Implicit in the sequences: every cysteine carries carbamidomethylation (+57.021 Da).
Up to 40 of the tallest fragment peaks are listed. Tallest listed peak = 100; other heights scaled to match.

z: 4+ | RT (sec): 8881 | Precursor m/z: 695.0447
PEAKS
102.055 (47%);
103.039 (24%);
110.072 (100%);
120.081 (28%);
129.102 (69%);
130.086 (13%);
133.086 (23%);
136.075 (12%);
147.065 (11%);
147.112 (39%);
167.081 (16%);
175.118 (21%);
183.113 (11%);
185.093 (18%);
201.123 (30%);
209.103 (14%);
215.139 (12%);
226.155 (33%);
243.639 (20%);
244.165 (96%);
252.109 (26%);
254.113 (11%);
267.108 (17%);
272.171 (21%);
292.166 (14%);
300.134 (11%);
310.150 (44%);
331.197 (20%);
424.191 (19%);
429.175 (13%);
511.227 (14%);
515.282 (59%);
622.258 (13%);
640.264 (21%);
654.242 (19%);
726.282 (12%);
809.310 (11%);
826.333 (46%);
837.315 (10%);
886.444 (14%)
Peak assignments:
147.112  y1
244.165  y2
331.197  y3
515.282  y5
886.444  y8
310.150  b3
424.191  b4
511.227  b5
640.264  b6
826.333  b8
129.102  y1-H2O
130.086  y1-NH3
226.155  y2-H2O
622.258  b6-H2O
809.310  b8-NH3
167.081  int(PS-H2O)
185.093  int(PS)
209.103  int(AH)
252.109  int(HN)
267.108  int(EH)
102.055  immonium E
110.072  immonium H
120.081  immonium F
Proposed sequence: TAHNSEADLEES[Phospho]FNEHELEPSSPK - high
Modified residues: phosphorylation on S12
Calculated monoisotopic mass: 2776.1501 Da
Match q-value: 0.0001
From protein: PHD finger protein 6 (PHF6, Q8IWS0)
Location: 134-157
Taxon: Homo sapiens
Observed mass: 2776.150 Da
Order not fixed by the main ion series: T1-H3, A7-D8, L9-H16, E17-E19, P20-S21

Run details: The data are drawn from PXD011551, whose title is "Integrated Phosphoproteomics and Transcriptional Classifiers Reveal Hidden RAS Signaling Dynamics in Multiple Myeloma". Organism(s): Homo sapiens. Sample details: health: multiple myeloma; strain: MM.1S; extract: phosphopeptide enrichment (Fe3+-IMAC). For digestion, trypsin was used. MS instrument: Q Exactive Plus | fragmentation: HCD.